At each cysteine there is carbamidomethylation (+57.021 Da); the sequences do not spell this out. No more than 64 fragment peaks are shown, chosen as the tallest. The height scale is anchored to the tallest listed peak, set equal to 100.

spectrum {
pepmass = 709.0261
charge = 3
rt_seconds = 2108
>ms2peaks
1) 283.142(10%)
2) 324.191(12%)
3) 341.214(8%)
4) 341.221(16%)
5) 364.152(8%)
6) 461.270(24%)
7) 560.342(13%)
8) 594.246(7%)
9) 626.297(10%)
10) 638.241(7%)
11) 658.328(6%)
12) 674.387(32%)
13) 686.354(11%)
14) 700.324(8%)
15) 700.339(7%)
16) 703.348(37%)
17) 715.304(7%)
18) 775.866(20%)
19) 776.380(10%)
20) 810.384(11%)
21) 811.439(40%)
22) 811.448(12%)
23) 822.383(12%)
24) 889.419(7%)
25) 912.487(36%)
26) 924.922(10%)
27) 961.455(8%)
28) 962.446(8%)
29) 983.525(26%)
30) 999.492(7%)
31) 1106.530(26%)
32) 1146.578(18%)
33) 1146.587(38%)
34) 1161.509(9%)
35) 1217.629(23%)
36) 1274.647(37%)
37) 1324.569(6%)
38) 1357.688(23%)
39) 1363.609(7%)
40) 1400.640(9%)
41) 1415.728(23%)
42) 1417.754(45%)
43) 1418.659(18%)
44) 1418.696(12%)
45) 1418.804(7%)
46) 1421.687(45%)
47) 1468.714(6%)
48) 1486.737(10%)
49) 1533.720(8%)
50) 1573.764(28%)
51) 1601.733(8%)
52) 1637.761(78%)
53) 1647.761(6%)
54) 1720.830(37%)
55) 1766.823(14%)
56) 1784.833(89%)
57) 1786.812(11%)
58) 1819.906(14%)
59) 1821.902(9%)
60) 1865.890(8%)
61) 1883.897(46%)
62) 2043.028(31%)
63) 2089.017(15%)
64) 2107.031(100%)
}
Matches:
1. QLVFSEM(+15.99)GAYATHNVSNIK | very strong
Molecular formula: C93H145N25O30S
Monoisotopic mass: 2124.0310 Da
Precursor mass error: +12.0 ppm
Intensity explained: 62%
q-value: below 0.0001
Precursor neutral mass: 2124.056 Da
Residues the ladder does not order: Q1-L2, S16-K19
Peak labels:
y4: 461.270
y5: 560.342
y6: 674.387
y7: 811.439
y8: 912.487
y9: 983.525
y10: 1146.587
y11: 1217.629
y12: 1274.647
y13: 1421.687
y14++: 775.866
y15: 1637.761
y16: 1784.833
y17: 1883.897
b3: 341.221
y13-CH4SO: 1357.688
y14-CH4SO: 1486.737
y14-NH3: 1533.720
y15-CH4SO: 1573.764
y15-H2O++: 810.384
y16-CH4SO: 1720.830
y16-H2O: 1766.823
y17-CH4SO: 1819.906
y17-H2O: 1865.890
b3-NH3: 324.191
b6-H2O: 686.354
b9-H2O: 961.455
b15-NH3: 1647.761
b17-NH3++: 924.922
precursor-NH3+++: 703.348
int(FSE): 364.152

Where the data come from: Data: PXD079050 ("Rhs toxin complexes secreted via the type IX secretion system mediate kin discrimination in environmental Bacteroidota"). Sample from Chryseobacterium nematophagum. The sample: material: culture supernatant (secreted proteins); genotype: wild type; time: overnight culture; extract: TCA precipitation. Enzymatic digestion was performed using trypsin. The data come from timsTOF HT.